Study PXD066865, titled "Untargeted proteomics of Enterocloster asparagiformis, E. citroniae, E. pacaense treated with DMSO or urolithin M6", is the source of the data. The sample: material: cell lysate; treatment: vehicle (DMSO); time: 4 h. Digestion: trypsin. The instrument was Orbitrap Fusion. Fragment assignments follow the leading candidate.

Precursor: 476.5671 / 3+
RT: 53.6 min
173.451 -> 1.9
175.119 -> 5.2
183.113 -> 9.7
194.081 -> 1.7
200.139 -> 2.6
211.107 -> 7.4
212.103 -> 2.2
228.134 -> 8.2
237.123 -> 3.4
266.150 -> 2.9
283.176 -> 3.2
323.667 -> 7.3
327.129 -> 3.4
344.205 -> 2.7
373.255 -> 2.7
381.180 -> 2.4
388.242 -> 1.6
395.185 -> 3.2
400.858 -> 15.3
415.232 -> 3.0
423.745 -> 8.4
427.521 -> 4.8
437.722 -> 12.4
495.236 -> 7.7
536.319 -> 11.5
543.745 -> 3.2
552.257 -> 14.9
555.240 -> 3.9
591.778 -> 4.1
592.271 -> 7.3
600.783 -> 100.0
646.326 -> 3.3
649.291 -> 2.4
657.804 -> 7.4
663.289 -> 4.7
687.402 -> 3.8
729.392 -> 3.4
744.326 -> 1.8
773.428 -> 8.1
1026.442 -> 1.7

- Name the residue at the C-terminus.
  It is arginine (R).

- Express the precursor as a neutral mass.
  It comes to 1426.679 Da, via (m/z − 1.00728) × 3.

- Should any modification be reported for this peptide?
  Negative.

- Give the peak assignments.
  y1 +R 175.119 | y3 +GR 388.242 | y5 +EE 646.326 | y5 2+ 323.667 | y6 2+ +D 381.180 | y7 2+ +L 437.722 | y8 2+ +D 495.236 | y9 2+ +N 552.257 | y10 2+ +P 600.783 | y10 3+ 400.858 | y11 2+ +N 657.804 | b2 +LN 228.134 | y6-NH3 744.326 | y9-NH3 2+ 543.745 | y10-H2O 2+ 591.778 | y10-NH3 2+ 592.271 | y11-NH3 2+ 649.291 | b2-NH3 211.107 | a2 200.139 | internal NP 212.103 | internal PND 327.129 | internal PNDLD 555.240

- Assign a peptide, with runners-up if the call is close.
  LNPNDLDEEGRR 99%